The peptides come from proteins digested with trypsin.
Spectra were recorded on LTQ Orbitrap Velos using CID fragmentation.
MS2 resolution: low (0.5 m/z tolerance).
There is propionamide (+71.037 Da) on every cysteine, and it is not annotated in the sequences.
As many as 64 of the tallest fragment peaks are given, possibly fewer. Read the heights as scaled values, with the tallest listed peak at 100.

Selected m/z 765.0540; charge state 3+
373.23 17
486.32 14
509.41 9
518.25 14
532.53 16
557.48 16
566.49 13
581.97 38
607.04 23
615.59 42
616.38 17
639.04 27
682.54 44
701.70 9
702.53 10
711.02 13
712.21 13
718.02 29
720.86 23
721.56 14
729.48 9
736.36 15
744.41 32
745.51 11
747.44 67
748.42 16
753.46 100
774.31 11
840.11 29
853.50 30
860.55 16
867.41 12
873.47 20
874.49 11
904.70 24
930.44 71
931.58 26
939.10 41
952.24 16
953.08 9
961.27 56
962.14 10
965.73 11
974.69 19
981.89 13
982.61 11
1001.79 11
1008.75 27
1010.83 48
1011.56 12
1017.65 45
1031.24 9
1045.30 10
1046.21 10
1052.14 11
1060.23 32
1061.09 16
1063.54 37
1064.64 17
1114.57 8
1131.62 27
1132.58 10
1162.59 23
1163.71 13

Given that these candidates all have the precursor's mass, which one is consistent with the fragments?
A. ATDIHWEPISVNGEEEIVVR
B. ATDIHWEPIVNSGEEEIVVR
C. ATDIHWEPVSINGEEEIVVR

Candidate B.

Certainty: 99%
Matched peaks:
373.23 y3
486.32 y4
744.41 y6
873.47 y7
930.44 y8
1017.65 y9
509.41 y9^2+
1131.62 y10
566.49 y10^2+
720.86 y13^2+
853.50 b7
1063.54 b9
1162.59 b10
581.97 b10^2+
639.04 b11^2+
682.54 b12^2+
711.02 b13^2+
840.11 b15^2+
904.70 b16^2+
961.27 b17^2+
1010.83 b18^2+
1060.23 b19^2+
1114.57 y10-17
615.59 y5 or y11^2+
745.51 y6 13C
874.49 y7 13C
931.58 y8 13C
1064.64 b9 13C
1132.58 y10 13C
1163.71 b10 13C